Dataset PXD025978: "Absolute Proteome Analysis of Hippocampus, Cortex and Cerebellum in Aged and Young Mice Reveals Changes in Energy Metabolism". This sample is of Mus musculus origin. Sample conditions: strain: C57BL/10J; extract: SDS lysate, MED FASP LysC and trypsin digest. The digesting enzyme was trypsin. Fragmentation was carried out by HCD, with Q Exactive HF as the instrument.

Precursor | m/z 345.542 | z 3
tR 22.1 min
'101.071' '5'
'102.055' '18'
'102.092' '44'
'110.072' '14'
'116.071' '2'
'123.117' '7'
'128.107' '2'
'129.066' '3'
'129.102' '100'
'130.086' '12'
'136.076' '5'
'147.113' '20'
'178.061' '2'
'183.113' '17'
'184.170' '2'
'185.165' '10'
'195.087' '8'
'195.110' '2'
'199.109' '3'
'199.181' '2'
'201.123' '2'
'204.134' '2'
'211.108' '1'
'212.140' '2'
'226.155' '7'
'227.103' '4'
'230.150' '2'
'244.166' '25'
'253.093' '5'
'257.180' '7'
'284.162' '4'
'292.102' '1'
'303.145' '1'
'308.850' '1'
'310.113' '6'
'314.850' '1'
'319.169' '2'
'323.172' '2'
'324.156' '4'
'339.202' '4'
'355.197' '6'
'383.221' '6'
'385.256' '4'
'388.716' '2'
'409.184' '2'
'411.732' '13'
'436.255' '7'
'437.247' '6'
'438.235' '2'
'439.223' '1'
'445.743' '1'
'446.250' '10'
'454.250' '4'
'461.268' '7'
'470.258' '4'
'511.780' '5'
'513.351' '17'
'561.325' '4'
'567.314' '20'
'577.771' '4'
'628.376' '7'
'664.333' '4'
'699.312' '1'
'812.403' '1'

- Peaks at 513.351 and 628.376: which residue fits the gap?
  Peak-to-peak difference 115.025; matches aspartate (D), residue mass 115.027.

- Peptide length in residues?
  Its length is 9 residues.

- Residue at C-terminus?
  Lysine (K)

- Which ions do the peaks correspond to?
  y1-H2O = 129.102 | y1 = 147.113 | y4 = 513.351 | imm H = 110.072 | y7++ = 411.732 | y1-NH3 = 130.086 | a2 = 185.165 | y8++ = 461.268 | y5 = 628.376 | y4++ = 257.180 | internal-GHD = 310.113 | y6++ = 383.221 | internal-VGHD = 409.184

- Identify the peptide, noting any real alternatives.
    LVGHDPLRK, probability 99%